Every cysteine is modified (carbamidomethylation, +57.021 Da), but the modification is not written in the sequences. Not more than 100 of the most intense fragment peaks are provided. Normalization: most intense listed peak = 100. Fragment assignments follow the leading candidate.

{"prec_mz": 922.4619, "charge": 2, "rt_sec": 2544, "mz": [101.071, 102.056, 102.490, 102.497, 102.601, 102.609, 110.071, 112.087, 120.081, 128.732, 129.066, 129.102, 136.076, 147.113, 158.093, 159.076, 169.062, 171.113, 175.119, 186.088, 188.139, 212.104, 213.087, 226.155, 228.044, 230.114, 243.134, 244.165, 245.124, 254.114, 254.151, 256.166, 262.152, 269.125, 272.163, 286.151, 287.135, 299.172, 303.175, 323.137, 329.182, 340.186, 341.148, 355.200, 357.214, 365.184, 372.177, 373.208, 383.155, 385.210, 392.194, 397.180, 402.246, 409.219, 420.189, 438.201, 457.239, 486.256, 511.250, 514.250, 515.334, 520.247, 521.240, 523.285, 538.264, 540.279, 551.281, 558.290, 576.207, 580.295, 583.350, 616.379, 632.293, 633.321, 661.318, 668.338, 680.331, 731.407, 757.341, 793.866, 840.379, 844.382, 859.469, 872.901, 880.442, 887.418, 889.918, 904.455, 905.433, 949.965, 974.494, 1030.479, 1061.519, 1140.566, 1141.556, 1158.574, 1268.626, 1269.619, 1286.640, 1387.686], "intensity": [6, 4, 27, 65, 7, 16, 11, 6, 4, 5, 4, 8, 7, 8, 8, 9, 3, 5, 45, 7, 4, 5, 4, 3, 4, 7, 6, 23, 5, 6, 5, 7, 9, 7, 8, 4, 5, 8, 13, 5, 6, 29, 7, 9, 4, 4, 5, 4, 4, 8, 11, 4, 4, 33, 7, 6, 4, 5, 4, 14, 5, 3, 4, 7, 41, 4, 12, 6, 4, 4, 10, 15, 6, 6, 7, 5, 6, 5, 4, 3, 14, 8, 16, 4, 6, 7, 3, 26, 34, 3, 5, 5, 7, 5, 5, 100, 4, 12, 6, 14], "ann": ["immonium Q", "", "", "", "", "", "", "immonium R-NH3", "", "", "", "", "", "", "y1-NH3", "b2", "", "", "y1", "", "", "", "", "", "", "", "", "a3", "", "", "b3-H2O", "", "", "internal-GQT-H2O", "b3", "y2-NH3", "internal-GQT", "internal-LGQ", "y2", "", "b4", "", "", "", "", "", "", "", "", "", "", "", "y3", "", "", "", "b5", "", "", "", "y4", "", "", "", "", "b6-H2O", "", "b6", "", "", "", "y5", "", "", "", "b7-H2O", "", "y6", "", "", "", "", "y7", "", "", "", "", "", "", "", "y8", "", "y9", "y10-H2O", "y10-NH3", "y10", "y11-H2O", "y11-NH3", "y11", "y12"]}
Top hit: SALGQTQPSDQDTLVQR
Estimated probability: 99%
Modified residues: none
Precursor mass error: +1.1 ppm
Share of listed intensity explained: 37%
Backbone bonds with an ion: 15 of 16
Protein match: PDZ and LIM domain protein 5 (PDLIM5, Q96HC4)
Protein positions: 391-407
Organism: Homo sapiens
Neutral mass: 1842.909 Da
Termini: one end was not made by the enzyme
Residues the ladder does not order: S1-A2

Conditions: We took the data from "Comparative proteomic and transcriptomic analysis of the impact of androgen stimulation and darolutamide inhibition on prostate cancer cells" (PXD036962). This one is from Homo sapiens. The protease used was trypsin. Spectra from Q Exactive Plus, fragmentation method HCD.